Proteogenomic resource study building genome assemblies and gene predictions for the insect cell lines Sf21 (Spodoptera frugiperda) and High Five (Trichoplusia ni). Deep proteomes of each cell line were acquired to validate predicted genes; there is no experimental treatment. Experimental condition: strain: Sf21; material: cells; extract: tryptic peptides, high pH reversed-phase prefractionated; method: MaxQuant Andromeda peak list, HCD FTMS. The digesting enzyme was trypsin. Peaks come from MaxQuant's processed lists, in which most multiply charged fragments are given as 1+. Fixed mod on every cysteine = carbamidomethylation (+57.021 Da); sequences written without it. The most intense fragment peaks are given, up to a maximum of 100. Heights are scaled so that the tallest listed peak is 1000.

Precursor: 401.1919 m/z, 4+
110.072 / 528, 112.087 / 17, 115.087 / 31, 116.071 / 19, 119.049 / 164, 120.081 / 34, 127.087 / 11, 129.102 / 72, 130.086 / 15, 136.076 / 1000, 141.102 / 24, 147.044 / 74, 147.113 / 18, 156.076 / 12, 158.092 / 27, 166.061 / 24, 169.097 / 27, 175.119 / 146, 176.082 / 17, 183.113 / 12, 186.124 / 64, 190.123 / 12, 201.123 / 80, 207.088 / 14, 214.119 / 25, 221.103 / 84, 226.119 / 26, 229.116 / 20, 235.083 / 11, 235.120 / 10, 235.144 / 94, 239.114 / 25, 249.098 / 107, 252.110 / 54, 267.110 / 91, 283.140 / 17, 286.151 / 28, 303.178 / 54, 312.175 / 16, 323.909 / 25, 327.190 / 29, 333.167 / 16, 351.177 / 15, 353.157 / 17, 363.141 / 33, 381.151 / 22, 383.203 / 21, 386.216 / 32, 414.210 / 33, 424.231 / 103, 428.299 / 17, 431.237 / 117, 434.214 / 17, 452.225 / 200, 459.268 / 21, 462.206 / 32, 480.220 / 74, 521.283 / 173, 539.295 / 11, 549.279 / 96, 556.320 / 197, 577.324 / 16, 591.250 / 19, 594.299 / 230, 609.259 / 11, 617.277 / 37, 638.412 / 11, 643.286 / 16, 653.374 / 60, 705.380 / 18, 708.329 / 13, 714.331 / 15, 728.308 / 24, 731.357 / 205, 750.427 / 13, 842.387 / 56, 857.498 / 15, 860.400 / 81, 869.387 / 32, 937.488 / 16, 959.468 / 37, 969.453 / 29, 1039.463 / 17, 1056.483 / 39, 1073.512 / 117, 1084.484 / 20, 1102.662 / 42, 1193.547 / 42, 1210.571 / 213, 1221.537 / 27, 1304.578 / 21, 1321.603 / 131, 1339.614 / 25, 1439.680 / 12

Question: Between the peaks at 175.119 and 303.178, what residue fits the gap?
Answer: Between the peaks lies a gap of 128.059, matching glutamine (Q), for which the residue mass is 128.059.

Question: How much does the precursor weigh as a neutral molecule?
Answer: 1600.738 Da = 4 × (m/z − 1.00728).

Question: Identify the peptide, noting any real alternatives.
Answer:
1) YVEHNVEHYQQR | 0.99

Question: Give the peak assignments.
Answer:
Imm-H	110.072
Imm-R-NH3	112.087
Imm-Y	136.076
y1-NH3+	158.092
y1+	175.119
int. NV-CO	186.124
int. VE-CO	201.123
int. NV	214.119
int. VE	229.116
a2+	235.144
int. EH-CO	239.114
int. EH-H2O	249.098
int. HN	252.110
int. EH	267.110
y2-NH3+	286.151
y2+	303.178
int. HNV	351.177
int. EHN-H2O	363.141
int. EHN	381.151
y3-NH3+	414.210
y3+	431.237
int. VEHN	480.220
y4+	594.299
b5+	643.286
y5+	731.357
y6-H2O+	842.387
y6+	860.400
y7+	959.468
y8-NH3+	1056.483
y8+	1073.512
y9-NH3+	1193.547
y9+	1210.571
y10-H2O+	1321.603
y10+	1339.614

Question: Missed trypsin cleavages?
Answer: Zero.

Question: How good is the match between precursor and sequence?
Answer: From the calculated m/z, 401.1918, an error of +0.2 ppm follows.